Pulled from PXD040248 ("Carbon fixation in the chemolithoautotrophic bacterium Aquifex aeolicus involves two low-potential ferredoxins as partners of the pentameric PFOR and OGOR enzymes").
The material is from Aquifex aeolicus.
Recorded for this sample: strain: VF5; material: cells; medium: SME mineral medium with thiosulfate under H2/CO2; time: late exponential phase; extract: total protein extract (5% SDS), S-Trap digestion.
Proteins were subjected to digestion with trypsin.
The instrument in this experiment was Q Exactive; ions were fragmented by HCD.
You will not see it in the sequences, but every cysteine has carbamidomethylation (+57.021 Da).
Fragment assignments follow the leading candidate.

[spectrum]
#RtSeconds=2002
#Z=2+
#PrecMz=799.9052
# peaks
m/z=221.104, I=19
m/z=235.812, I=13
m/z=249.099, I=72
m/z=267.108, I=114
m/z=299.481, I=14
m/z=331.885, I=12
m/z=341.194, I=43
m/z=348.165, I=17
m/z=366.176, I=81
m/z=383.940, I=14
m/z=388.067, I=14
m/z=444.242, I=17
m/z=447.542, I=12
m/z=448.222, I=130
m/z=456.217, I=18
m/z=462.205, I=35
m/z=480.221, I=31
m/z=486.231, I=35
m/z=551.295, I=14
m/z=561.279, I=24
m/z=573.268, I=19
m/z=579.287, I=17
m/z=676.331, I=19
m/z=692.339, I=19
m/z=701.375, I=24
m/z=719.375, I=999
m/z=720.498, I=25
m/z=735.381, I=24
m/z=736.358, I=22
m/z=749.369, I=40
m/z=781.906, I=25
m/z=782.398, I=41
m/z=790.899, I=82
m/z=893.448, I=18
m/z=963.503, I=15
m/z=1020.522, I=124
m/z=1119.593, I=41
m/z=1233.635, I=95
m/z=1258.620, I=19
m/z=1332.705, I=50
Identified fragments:
1020.52 → y10
267.11 → b2
1233.64 → y12
790.90 → p-H2O++
366.18 → b3
249.10 → b2-H2O
1332.71 → y13
341.19 → y3
1119.59 → y11
749.37 → y7
462.21 → b4-H2O
480.22 → b4
561.28 → b5-H2O
735.38 → y14++
692.34 → y6
1258.62 → b12
456.22 → y4
348.17 → b3-H2O
579.29 → b5
963.50 → y9
551.30 → y11-H2O++
Peptide call: EHVNVGTIGHVDHGK (firm, 99%)
Mods: none
Elemental formula: C68H107N23O22
Calculated mass: 1597.7961 Da
Precursor mass error: -0.2 ppm
Explained intensity: 40%
Bond coverage: 10 of 14
Observed mass: 1597.796 Da
Order not shown by the fragments: T7-I8, H10-V11, H13-K15